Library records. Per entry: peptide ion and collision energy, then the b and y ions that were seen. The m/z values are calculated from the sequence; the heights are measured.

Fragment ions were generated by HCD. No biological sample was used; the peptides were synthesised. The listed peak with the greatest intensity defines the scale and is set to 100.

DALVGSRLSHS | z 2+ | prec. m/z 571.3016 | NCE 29
106.050 9 y1;
187.071 43 b2;
243.109 18 y2;
300.155 100 b3;
330.141 7 y3;
350.193 1 b7++;
372.193 6 y7++;
399.224 8 b4;
421.728 35 y8++;
443.225 3 y4;
450.251 1 b9++;
456.245 2 b5;
478.270 50 y9++;
513.788 18 y10++;
518.780 26 b10++;
599.326 3 y5;
686.358 10 y6;
699.378 3 b7;
743.379 100 y7;
812.462 5 b8;
842.448 57 y8;
899.495 22 b9;
955.532 9 y9

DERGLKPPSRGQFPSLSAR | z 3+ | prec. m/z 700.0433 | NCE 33
245.077 1 b2;
246.156 1 y2;
286.145 1 b5++;
315.682 1 y6++;
333.188 1 y3;
389.216 1 y7++;
398.719 1 b7++;
401.178 1 b3;
447.246 1 b8++;
458.199 1 b4;
559.807 1 y10++;
568.812 1 b10++;
571.283 1 b5;
597.323 1 b11++;
603.323 1 y11++;
630.357 2 y6;
651.849 1 y12++;
699.378 3 b6;
700.376 100 y13++;
734.886 1 b13++;
764.423 1 y14++;
777.425 1 y7;
820.965 1 y15++;
826.929 1 b15++;
849.476 3 y16++;
883.471 1 b16++;
905.484 1 y8;
926.987 1 b17++;
962.505 2 y9

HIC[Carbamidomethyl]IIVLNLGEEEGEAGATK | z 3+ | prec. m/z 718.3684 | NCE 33
147.113 16 y1;
248.160 19 y2;
251.150 21 b2;
319.178 8 b5++;
368.712 17 b6++;
376.219 28 y4;
411.181 11 b3;
425.254 9 b7++;
447.256 38 y5;
482.276 3 b8++;
524.265 43 b4;
538.818 9 b9++;
576.299 8 y6;
633.320 55 y7;
637.349 71 b5;
736.417 100 b6;
762.363 32 y8;
849.502 37 b7;
891.405 35 y9;
963.544 42 b8;
1020.448 18 y10;
1076.629 3 b9;
1077.469 69 y11;
1190.554 9 y12;
1304.596 3 y13

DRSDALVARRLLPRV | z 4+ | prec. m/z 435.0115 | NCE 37
118.086 3 y1;
186.124 2 y3++;
237.601 3 b4++;
272.135 7 b2;
274.187 1 y2;
327.554 4 y8+++;
359.167 18 b3;
360.577 2 y9+++;
371.240 17 y3;
380.879 10 b10+++;
398.272 3 y10+++;
418.574 3 b11+++;
421.951 37 y11+++;
455.309 1 y7++;
460.293 5 y12+++;
474.194 100 b4;
484.324 7 y4;
489.304 19 y13+++;
490.827 12 y8++;
492.765 1 b9++;
540.362 6 y9++;
545.231 69 b5;
596.904 2 y10++;
597.408 9 y5;
658.315 21 b6;
732.426 1 b13++;
757.384 1 b7

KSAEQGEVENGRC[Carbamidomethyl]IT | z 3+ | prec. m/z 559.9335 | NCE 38
120.066 56 y1;
216.134 6 b2;
233.150 4 y2;
272.640 7 b5++;
287.171 8 b3;
301.151 7 b6++;
365.672 4 b7++;
393.180 3 y3;
416.214 23 b4;
539.253 3 y9++;
544.273 17 b5;
549.281 6 y4;
601.294 39 b6;
606.303 45 y5;
643.310 20 b12++;
696.315 2 y12++;
720.346 95 y6;
723.326 15 b13++;
730.337 100 b7;
779.868 1 b14++;
829.405 26 b8;
849.388 59 y7;
948.457 17 y8;
958.448 6 b9;
1072.491 1 b10;
1134.521 2 y10

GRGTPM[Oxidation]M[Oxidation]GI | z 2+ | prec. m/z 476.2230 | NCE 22
132.102 8 y1;
189.123 32 y2;
214.130 6 b2;
235.130 1 b5++;
271.151 1 b3;
308.647 28 b6++;
336.159 63 y3;
372.199 83 b4;
382.165 82 b7++;
410.676 100 b8++;
469.252 3 b5;
483.194 5 y4;
580.247 66 y5;
616.287 83 b6;
681.295 1 y6;
738.316 2 y7;
763.323 40 b7;
820.344 26 b8

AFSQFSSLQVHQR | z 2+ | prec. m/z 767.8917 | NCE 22
175.119 8 y1;
219.113 11 b2;
303.178 19 y2;
440.236 42 y3;
539.305 13 y4;
581.272 9 b5;
615.323 10 y10++;
658.839 100 y11++;
667.363 36 y5;
780.448 14 y6;
867.480 8 y7;
954.512 60 y8;
1101.580 26 y9;
1232.606 12 b11;
1316.671 9 y11

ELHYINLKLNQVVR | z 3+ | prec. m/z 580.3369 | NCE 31
175.119 18 y1;
243.134 4 b2;
274.187 7 y2;
364.724 3 y6++;
373.256 14 y3;
380.193 35 b3;
428.772 13 y7++;
485.314 7 y8++;
501.314 18 y4;
542.335 26 y9++;
543.256 12 b4;
562.827 4 b9++;
598.877 38 y10++;
615.357 73 y5;
656.340 6 b5;
680.409 93 y11++;
683.878 2 b11++;
728.441 100 y6;
748.938 42 y12++;
770.383 15 b6;
805.480 1 y13++;
856.536 27 y7;
883.467 14 b7;
969.620 8 y8;
1011.562 2 b8;
1083.663 9 y9;
1196.747 5 y10

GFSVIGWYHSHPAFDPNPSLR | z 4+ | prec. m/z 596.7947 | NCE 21
175.119 1 y1;
205.097 28 b2;
236.648 41 y4++;
288.203 2 y2;
292.129 11 b3;
342.195 38 y6++;
391.198 7 b4;
472.288 100 y4;
504.282 6 b5;
557.288 8 y10++;
586.331 4 y5;
600.283 4 b16+++;
608.625 3 y15+++;
627.632 21 y16+++;
636.301 2 b11++;
638.297 3 b17+++;
665.327 27 y17+++;
683.383 8 y6;
698.350 13 y18+++;
727.361 99 y19+++;
793.881 1 b14++;
819.395 4 y14++;
851.394 48 b15++;
899.920 21 b16++;
940.945 4 y16++;
945.479 2 y8;
956.942 16 b17++

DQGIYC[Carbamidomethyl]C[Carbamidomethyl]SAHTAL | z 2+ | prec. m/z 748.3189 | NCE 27
132.102 5 y1;
244.093 54 b2;
301.114 100 b3;
414.198 19 b4;
441.246 9 y4;
541.723 11 y9++;
759.345 19 y7;
919.376 33 y8;
1082.439 88 y9;
1252.545 30 y11

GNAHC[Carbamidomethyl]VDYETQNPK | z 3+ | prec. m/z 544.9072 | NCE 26
147.113 1 y1;
172.072 5 b2;
243.109 2 b3;
243.637 1 y4++;
244.166 15 y2;
294.161 9 y5++;
320.137 1 b6++;
358.208 12 y3;
358.682 1 y6++;
377.650 20 b7++;
380.168 4 b4;
440.214 9 y7++;
459.182 12 b8++;
486.267 18 y4;
497.727 1 y8++;
523.703 8 b9++;
540.198 6 b5;
574.227 3 b10++;
587.315 100 y5;
638.257 1 b11++;
639.267 14 b6;
695.278 1 b12++;
695.806 2 y11++;
716.357 53 y6;
731.325 6 y12++;
754.294 56 b7;
879.421 23 y7;
917.357 21 b8;
994.448 8 y8;
1046.400 7 b9;
1147.447 1 b10;
1253.547 1 y10

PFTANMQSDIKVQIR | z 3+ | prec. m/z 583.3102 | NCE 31
175.119 19 y1;
245.128 33 b2;
288.203 6 y2;
322.216 10 y5++;
346.176 10 b3;
378.758 18 y6++;
416.262 17 y3;
417.213 3 b4;
436.272 2 y7++;
479.788 4 y8++;
515.330 37 y4;
531.256 7 b5;
543.817 8 y9++;
609.337 21 y10++;
643.425 26 y5;
662.297 3 b6;
666.359 31 y11++;
701.877 34 y12++;
752.401 100 y13++;
756.509 16 y6;
825.935 50 y14++;
871.536 10 y7;
958.568 32 y8;
992.414 7 b9;
1086.627 15 y9;
1217.667 5 y10;
1331.710 2 y11

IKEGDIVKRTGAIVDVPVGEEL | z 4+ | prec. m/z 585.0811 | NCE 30
132.102 26 y1;
242.186 4 b2;
261.145 9 y2;
371.229 2 b3;
390.187 1 y3;
447.209 2 y4;
461.277 1 b13+++;
494.300 1 b14+++;
532.642 29 b15+++;
543.277 3 b5;
561.321 1 y16+++;
565.665 25 b16+++;
598.016 10 b17+++;
599.016 2 y17+++;
631.039 1 b18+++;
634.870 3 b12++;
643.330 4 y6;
650.046 3 b19+++;
656.361 2 b6;
656.365 2 y19+++;
691.412 4 b13++;
693.060 1 b20+++;
736.074 1 b21+++;
740.946 5 b14++;
755.430 2 b7;
791.944 3 y15++;
798.459 55 b15++;
841.478 1 y16++;
847.994 100 b16++;
896.520 5 b17++;
946.054 8 b18++;
974.565 11 b19++;
1039.086 4 b20++;
1454.785 1 y14